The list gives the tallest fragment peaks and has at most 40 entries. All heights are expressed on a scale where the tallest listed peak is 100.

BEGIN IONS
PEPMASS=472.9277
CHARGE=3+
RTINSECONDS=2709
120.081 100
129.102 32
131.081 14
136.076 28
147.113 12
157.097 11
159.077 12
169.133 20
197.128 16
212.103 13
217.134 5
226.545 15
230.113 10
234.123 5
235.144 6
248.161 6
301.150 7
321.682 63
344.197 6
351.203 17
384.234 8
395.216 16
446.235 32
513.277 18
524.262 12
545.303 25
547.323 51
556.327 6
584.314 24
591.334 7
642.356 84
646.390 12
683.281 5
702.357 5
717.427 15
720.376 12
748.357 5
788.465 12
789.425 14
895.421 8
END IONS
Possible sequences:
- RNIEAIETELTK [90%]
PTMs: none
Precursor error: -0.5 ppm
Matched intensity: 16%
Backbone bonds with an ion: 7 of 11
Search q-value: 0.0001
Source protein: Rad50/SbcC-type AAA domain-containing protein (Ferpe_1043, H9UCA7)
Taxon: Fervidobacterium pennivorans
Measured neutral mass: 1415.761 Da
Peak annotations:
y1: 147.113
y2: 248.161
y5: 591.334
y6: 720.376
b3: 384.234
b4: 513.277
b5: 584.314
y1-H2O: 129.102
Likely also present: ASAAVPVFGK, charge 2, m/z 473.77; its peaks: b2 159.077, b3 230.113, b4 301.150, y3 351.203, y5 547.323, y6 646.390, y7 717.427, y8 788.465

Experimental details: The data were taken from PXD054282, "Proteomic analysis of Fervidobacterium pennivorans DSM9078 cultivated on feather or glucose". The sample was obtained from Fervidobacterium pennivorans DSM 9078. Sample details: strain: DSM 9078; genome: CP003260. Proteolytic enzyme: trypsin. Analysis was carried out on Orbitrap Exploris 480.